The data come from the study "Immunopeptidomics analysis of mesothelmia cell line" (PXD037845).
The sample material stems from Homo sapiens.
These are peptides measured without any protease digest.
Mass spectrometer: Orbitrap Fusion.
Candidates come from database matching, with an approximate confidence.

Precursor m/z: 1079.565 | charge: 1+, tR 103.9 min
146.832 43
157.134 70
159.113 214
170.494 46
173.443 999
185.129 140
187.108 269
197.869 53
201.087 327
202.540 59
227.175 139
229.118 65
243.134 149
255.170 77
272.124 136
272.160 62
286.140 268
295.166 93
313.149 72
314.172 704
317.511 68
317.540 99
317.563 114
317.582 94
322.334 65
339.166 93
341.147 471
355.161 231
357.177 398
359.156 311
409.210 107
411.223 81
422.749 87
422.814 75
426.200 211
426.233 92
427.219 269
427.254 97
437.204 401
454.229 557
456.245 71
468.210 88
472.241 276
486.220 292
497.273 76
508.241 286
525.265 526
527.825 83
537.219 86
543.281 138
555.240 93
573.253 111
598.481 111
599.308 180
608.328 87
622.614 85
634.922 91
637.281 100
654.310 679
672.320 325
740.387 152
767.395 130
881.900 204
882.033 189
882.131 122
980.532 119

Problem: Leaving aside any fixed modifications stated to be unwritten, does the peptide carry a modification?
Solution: No, there is none to report.

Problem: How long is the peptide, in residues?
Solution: Length: 10 residues.

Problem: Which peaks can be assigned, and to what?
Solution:
  295.17 y2 +LY
  608.33 y5 +AEL
  187.11 b2 +SV
  359.16 b4 +GD
  472.24 b5 +L
  543.28 b6 +A
  672.32 b7 +E
  454.23 b5-H2O
  525.27 b6-H2O
  654.31 b7-H2O
  767.40 b8-H2O
  159.11 a2
  272.12 int(VGD)
  286.14 int(GDL)
  314.17 int(LAE)
  357.18 int(GDLA)
  427.25 int(LAEL)

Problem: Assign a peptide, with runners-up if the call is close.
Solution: SVGDLAELLY
Confidence: 99%
Other possibilities: none